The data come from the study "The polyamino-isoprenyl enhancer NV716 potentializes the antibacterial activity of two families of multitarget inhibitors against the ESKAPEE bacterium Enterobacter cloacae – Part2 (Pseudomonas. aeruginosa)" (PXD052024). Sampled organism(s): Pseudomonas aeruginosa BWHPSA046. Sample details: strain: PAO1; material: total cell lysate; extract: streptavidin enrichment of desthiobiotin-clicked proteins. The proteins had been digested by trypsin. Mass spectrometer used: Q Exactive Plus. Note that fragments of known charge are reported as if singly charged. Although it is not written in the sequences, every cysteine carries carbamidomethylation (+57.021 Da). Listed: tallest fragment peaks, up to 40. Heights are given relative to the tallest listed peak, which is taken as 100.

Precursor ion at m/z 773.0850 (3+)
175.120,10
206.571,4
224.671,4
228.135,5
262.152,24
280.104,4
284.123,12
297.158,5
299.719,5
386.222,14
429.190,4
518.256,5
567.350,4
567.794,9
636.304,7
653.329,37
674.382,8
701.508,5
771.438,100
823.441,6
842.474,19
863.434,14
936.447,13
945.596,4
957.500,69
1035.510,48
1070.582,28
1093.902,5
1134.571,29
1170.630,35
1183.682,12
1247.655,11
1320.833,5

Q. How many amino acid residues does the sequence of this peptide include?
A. It contains 23 residues.

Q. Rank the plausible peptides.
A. IGGEPAQPGEVVLLDAPALLDSR
Certainty: near certain

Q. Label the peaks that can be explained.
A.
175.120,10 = y1
206.571,4 = n/a
224.671,4 = n/a
228.135,5 = b3
262.152,24 = y2
280.104,4 = n/a
284.123,12 = int(GEP)
297.158,5 = int(PAQ)
299.719,5 = n/a
386.222,14 = y7(2+)
429.190,4 = n/a
518.256,5 = n/a
567.350,4 = n/a
567.794,9 = n/a
636.304,7 = b7-NH3
653.329,37 = b7
674.382,8 = y6
701.508,5 = n/a
771.438,100 = y7
823.441,6 = n/a
842.474,19 = y8
863.434,14 = n/a
936.447,13 = b10
945.596,4 = n/a
957.500,69 = y9
1035.510,48 = b11
1070.582,28 = y10
1093.902,5 = n/a
1134.571,29 = b12
1170.630,35 = n/a
1183.682,12 = y11
1247.655,11 = b13
1320.833,5 = n/a

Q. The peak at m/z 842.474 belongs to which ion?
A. m/z 842.474 = y8; the last 8 residues (APALLDSR), charge 1+.

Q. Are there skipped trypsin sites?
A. No.

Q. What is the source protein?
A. Biofilm formation protein PslE (ptk, A0A073A0N3), residues 573 to 595.

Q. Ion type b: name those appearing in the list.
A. b3, b7, b10, b11, b12 and b13.